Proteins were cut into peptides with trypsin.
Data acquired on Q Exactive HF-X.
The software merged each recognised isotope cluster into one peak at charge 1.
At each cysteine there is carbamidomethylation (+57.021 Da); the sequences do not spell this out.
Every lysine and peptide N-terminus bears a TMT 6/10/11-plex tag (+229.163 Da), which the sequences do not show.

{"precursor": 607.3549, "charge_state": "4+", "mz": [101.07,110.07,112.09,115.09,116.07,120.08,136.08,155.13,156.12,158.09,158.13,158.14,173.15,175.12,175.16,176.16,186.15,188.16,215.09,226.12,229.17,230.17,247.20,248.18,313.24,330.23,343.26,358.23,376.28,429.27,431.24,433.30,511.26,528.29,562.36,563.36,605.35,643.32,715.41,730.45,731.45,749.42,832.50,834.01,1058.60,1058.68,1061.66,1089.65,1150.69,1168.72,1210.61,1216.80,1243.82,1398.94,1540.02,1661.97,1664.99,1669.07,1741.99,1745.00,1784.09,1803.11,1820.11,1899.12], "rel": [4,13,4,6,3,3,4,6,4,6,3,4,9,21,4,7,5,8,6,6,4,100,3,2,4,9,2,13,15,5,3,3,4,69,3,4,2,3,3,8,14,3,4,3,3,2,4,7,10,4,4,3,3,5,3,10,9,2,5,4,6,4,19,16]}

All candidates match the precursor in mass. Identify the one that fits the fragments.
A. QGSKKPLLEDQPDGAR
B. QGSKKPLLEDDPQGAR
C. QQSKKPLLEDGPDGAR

QGSKKPLLEDDPQGAR, listed as B. Match counts for b and y ions: 8 for A, 11 for B and 2 for C.

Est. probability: 99%
Annotation:
y1 175.12
y4 431.24
y5 528.29
y6 643.32
y11 1210.61
b1 358.23
b5 1216.80
b8 1540.02
b9 1669.07
b10 1784.09
b11 1899.12
y1-17 158.09
y5-17 511.26
a1 330.23
imm(Q) 101.07
imm(R-17) 112.09
tag ion 230.17